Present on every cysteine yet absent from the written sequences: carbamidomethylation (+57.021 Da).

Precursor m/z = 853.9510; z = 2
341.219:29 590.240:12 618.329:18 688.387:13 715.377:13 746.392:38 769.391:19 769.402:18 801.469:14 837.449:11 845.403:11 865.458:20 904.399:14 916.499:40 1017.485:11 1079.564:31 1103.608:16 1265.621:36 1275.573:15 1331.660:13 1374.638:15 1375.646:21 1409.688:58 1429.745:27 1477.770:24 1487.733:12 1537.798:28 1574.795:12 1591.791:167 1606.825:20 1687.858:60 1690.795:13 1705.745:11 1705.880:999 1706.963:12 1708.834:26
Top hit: IANDTIYGLGAGVWTR
How sure: probable
Other possibilities: none
Modifications: none
Molecular formula: C77H119N21O23
Calculated monoisotopic mass: 1705.8788 Da
Precursor error: +5.1 ppm
Matched intensity: 7%
Cleavages seen: 4 of 15
Observed mass: 1705.887 Da
Identified fragments: {"618.329": "y5", "746.392": "y7", "916.499": "y9", "1079.564": "y10"}

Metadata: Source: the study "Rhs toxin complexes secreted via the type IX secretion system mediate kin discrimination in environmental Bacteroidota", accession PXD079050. Organism(s): Chryseobacterium nematophagum. The sample: material: culture supernatant (secreted proteins); time: overnight culture; extract: TCA precipitation. The sample was digested using trypsin. Which instrument? timsTOF HT.